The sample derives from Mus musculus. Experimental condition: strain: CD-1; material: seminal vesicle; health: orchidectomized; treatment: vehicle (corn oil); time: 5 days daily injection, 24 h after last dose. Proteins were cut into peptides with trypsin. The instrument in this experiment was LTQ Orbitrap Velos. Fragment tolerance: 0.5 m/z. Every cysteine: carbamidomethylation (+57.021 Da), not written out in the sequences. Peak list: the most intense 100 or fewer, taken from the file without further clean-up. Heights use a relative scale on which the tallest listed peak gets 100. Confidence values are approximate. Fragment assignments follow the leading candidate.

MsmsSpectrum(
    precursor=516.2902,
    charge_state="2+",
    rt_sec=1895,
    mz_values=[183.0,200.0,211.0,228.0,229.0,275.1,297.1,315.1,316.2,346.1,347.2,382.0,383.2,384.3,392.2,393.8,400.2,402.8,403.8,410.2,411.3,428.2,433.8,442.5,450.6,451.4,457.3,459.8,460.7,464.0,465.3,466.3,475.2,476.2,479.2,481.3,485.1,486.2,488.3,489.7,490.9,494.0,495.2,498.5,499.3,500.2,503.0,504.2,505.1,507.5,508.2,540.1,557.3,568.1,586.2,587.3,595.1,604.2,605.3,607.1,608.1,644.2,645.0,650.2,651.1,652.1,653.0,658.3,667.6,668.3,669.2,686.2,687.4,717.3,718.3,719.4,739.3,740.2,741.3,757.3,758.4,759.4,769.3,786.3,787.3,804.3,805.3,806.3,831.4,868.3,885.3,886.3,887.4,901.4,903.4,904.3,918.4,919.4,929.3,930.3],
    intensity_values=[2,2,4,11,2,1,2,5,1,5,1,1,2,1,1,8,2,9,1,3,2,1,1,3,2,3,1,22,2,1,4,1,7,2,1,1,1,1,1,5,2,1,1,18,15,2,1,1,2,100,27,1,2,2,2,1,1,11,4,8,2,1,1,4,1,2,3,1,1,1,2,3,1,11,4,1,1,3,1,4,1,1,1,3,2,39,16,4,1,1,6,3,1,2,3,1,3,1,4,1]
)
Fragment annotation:
y3	346.1
y4	475.2
y5	604.2
y6	717.3
y7	804.3
y7^2	402.8
y8	918.4
y8^2	459.8
b2	228.0
b3	315.1
b5	557.3
b6	686.2
b7	757.3
b8	885.3
y7-H2O	786.3
b2-NH3	211.0
b3-H2O	297.1
b4-H2O	410.2
b6-NH3	669.2
b7-NH3	740.2
prec-H2O^2	507.5
y4 M+1	476.2
y5 M+1	605.3
b6 M+1	687.4
y6 M+1	718.3
b7-NH3 M+1	741.3
b7 M+1	758.4
y7 M+1	805.3
b8 M+1	886.3
y8 M+1	919.4
Match: LNSLEEAKK (prob. 0.99)
Modified residues: none
Molecular formula: C44H78N12O16
Monoisotopic mass: 1030.5659 Da
Error: -0.0 ppm
Share of listed intensity explained: 62%
Bonds covered: 8 of 8
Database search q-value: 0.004
Protein: Clusterin (Clu, Q06890)
Taxon: Mus musculus